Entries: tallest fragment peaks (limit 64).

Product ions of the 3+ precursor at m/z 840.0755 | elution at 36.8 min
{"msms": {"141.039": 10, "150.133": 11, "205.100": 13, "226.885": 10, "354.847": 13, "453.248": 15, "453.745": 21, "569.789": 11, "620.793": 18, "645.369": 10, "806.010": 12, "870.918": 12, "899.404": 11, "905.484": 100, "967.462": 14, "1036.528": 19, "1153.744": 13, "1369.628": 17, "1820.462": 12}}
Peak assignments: 645.369 y6, 905.484 y8, 453.248 y8^2+, 1036.528 y9, 967.462 b9, 620.793 b12^2+, 1369.628 b13, 205.100 a2
Best hit: MTLEGAHVQAVCELMPYSNGLVR, 0.90
Mods: none
Formula: C108H176N30O33S3
Precursor error: -5.2 ppm
Taxon: Eubacterium maltosivorans
Observed mass: 2517.205 Da
Stretches of unproven order: M1-Q9, A10-C12, P16-Y17, S18-R23

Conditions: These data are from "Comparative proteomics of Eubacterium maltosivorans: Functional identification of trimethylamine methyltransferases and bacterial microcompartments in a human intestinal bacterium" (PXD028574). The sample was obtained from Eubacterium maltosivorans. The sample: material: cells; medium: basal medium with 2.5 g/L peptone and 2.5 g/L yeast extract; time: late exponential phase. Protease: trypsin. Tandem mass spectra were obtained on Orbitrap Exploris 480 by means of HCD fragmentation.